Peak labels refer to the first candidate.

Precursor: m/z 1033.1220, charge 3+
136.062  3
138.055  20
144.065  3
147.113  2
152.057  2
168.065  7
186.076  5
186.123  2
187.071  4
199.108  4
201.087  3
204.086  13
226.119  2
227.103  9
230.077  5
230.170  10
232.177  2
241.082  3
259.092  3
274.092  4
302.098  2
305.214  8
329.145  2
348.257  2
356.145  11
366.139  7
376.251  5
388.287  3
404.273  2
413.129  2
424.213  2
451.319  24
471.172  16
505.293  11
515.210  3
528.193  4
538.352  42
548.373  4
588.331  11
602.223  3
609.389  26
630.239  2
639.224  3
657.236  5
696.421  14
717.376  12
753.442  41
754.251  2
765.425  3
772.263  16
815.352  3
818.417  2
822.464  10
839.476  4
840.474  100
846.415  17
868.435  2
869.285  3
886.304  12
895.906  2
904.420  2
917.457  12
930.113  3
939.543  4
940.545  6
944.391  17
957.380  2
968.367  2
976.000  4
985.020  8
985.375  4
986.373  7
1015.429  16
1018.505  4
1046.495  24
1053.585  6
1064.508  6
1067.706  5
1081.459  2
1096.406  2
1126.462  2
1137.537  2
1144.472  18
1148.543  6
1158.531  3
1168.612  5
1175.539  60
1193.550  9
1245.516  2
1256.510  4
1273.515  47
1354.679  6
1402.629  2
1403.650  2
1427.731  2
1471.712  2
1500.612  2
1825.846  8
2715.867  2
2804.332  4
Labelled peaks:
187.071: int. GE
199.108: int. EP-CO
201.087: int. EA
227.103: int. EP
230.077: int. DN
241.082: int. EE-H2O
259.092: int. EE
302.098: int. EDG
305.214: cleaved tag
329.145: int. DNV
348.257: a1
356.145: int. EEP
376.251: b1
451.319: y1
471.172: int. PEED
505.293: b2
528.193: int. PEEDG
538.352: y2
588.331: b3-H3PO4
609.389: y3
657.236: int. PEEDGE
696.421: y4
717.376: b4-H3PO4
753.442: y5
815.352: b4
822.464: y6-H2O
840.474: y6
846.415: b5-H3PO4
917.457: b6-H3PO4
939.543: y7
944.391: b5
1015.429: b6
1046.495: b7-H3PO4
1053.585: y8
1126.462: b7-H2O
1144.472: b7
1168.612: y9
1175.539: b8-H3PO4
1245.516: a8
1273.515: b8
1354.679: y11
Possible peptides: {"(+304.21)-AET(+79.97)EEAEEPEEDGEDNVSGSASK(+304.21)": "99%"}
Modifications: a TMTpro tag on the N-terminus, phosphorylation on T3 and a TMTpro tag on K23 | Elemental formula: C110[13C]14H196N27[15N]4O58P | Precursor error: +0.4 ppm | Backbone bonds with an ion: 17 of 22 | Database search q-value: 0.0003 | Source protein: Microtubule-associated protein 1B (Map1b, P15205) | Protein positions: 939-961 | Stretches of unproven order: T3-E4, P9-D12, G13-E14

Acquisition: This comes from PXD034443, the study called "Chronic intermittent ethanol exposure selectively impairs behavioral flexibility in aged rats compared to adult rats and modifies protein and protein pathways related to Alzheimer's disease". The sample analysed here came from Rattus norvegicus. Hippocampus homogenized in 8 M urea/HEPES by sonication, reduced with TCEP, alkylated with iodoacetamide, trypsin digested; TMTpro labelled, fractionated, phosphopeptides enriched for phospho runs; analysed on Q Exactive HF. The protease used was trypsin. Instrument for these spectra: Q Exactive HF.